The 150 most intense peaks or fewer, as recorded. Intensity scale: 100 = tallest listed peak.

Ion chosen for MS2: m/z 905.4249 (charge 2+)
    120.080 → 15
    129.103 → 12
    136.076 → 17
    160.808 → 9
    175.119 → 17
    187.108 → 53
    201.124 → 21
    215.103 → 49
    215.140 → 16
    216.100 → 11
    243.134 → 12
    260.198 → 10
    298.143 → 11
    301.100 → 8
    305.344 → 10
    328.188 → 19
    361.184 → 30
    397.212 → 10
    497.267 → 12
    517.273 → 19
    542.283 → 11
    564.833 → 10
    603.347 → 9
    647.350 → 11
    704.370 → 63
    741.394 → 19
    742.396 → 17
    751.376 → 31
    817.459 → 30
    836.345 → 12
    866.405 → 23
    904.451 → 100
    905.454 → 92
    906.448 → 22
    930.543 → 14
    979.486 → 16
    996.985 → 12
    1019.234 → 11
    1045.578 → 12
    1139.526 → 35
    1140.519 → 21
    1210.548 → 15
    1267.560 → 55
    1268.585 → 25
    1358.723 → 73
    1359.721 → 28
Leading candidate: DVLSQGAC(+57.02)IDSFGVGER
Match probability: 99%
Theoretical neutral mass: 1808.8363 Da
Mass error: -0.6 ppm
Ions assigned:
- immonium F, 120.080
- y1, 175.119
- a2, 187.108
- internal LS, 201.124
- b2, 215.103
- internal SQ, 216.100
- b3, 328.188
- y3, 361.184
- b4-H2O, 397.212
- y5, 517.273
- y7, 751.376
- y8, 866.405
- y9, 979.486
- y10, 1139.526
- y11, 1210.548
- y12, 1267.560

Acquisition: Sample conditions: organism: Clostridium kluyveri-dominated enrichment culture; material: cell pellet; medium: mineral medium. The protease used was trypsin. Peptides were fragmented with HCD and the spectra were recorded on Q Exactive.